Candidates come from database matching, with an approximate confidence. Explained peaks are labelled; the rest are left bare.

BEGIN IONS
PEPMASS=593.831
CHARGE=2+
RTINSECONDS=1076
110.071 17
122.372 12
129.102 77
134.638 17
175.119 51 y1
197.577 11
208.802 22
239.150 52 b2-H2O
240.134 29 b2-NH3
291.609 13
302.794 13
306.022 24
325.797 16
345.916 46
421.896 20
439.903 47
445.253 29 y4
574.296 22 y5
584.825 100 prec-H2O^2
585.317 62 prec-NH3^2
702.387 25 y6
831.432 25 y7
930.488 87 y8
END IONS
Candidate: QKVEKEAQAR
Conf.: 0.99
Lower-ranked matches: none
Molecular formula: C49H87N17O17 | Intensity explained: 59% | Protein: Plasmalemma vesicle-associated protein (PLVAP, Q9BX97) | Location: 323-332 | Taxon: Homo sapiens | Precursor neutral mass: 1185.647 Da

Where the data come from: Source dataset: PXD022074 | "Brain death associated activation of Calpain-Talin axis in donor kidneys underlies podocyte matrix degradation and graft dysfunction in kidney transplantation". The sample was obtained from Homo sapiens. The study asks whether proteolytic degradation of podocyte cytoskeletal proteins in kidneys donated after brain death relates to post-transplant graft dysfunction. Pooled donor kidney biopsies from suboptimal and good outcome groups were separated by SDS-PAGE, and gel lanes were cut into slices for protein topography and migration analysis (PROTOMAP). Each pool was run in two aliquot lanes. Sample details: run type: fraction series; material: kidney cortex biopsy, pooled; fraction: gel slice 11. The peptides result from digestion with trypsin. For these measurements the instrument was Q Exactive HF.